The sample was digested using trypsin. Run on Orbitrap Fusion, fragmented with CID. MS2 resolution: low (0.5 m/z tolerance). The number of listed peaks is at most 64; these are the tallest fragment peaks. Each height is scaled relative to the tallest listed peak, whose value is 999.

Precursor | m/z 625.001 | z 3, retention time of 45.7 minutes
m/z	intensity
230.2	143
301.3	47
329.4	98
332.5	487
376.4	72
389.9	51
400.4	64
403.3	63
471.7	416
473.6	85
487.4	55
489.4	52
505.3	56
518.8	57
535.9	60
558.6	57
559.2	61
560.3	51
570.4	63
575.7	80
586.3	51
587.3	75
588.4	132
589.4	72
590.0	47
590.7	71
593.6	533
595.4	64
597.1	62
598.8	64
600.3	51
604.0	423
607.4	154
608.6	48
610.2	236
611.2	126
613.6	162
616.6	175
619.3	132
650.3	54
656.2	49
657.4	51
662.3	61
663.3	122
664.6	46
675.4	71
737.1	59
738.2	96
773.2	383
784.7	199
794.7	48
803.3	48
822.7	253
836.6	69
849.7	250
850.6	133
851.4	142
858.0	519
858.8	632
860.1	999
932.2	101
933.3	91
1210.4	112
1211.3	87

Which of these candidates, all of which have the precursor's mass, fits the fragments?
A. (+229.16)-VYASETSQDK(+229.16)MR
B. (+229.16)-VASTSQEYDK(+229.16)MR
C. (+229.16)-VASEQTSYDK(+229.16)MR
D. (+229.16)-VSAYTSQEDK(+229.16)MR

Option B: (+229.16)-VASTSQEYDK(+229.16)MR.

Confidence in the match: secure
Assigned peaks:
m/z 332.5: y(3)++
m/z 389.9: y(4)++
m/z 471.7: y(5)++
m/z 535.9: y(6)++
m/z 570.4: b(4)-H2O+
m/z 588.4: b(4)+
m/z 619.3: prec-H2O+++
m/z 657.4: b(5)-H2O+
m/z 663.3: y(3)+
m/z 675.4: b(5)+
m/z 773.2: y(11)++
m/z 784.7: b(10)++
m/z 803.3: b(6)+
m/z 849.7: b(11)++
m/z 932.2: b(7)+
m/z 1210.4: b(9)+
m/z 1211.3: b(9)+ isotope